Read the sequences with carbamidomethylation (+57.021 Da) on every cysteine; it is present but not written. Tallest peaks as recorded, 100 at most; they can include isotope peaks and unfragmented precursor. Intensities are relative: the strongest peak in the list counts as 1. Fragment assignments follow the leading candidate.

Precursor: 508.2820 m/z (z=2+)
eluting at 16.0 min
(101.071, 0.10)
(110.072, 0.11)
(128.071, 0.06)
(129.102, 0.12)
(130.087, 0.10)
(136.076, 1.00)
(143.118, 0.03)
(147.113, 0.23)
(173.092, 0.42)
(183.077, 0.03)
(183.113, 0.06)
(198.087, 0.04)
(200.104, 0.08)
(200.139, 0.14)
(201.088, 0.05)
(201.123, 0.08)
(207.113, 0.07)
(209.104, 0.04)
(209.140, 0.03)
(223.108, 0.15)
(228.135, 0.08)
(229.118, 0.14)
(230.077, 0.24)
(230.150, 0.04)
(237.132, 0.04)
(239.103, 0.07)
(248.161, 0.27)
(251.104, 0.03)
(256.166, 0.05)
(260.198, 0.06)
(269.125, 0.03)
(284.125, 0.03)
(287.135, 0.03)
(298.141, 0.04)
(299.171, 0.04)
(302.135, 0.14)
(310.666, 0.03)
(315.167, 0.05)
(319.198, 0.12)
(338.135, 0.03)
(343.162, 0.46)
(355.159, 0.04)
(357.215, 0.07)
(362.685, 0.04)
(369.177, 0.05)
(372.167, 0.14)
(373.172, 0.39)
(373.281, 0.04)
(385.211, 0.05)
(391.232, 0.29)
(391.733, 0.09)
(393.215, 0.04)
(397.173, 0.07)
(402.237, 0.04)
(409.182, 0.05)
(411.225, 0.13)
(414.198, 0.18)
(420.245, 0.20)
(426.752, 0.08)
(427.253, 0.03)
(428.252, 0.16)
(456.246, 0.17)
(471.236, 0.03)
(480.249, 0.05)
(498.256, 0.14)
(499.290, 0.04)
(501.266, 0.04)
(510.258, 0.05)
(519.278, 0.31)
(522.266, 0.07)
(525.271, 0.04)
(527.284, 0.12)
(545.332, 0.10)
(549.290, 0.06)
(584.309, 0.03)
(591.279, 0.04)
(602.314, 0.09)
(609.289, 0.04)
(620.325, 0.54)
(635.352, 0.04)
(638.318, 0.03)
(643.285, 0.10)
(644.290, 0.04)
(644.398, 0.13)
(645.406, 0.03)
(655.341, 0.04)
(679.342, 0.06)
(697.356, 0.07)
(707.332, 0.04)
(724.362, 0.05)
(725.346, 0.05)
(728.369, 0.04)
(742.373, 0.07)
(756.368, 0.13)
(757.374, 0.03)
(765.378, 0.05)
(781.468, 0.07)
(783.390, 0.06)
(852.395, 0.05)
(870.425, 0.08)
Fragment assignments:
Imm-H: 110.07
y1-18: 129.10
y1-17: 130.09
Imm-Y: 136.08
y1: 147.11
a2: 207.11
y2: 260.20
b3: 372.17
y3: 373.28
int VGDI: 385.21
y7^2: 391.23
y7^2 iso1: 391.73
int HVGD: 409.18
y8^2: 426.75
y8^2 iso1: 427.25
b4: 471.24
y5: 545.33
b6: 643.29
b6 iso1: 644.29
y6: 644.40
y6 iso1: 645.41
a7: 728.37
b7: 756.37
b7 iso1: 757.37
Leading candidate: YAHVGDIIK (0.99)
Calculated monoisotopic mass: 1014.5498 Da | Error: -0.4 ppm | Bonds covered: 7 of 8 | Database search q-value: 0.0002 | Protein's organism: Vibrio cholerae | Observed mass: 1014.549 Da | Order taken from the database: G5-D6

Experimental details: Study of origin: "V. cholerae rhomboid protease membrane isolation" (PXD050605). Species of origin: Vibrio cholerae O1 biovar El Tor str. N16961. Experimental condition: strain: N16961; material: membrane fraction; fraction: gel band 10. Enzymatic digestion was performed using trypsin. Instrument = Orbitrap Fusion Lumos.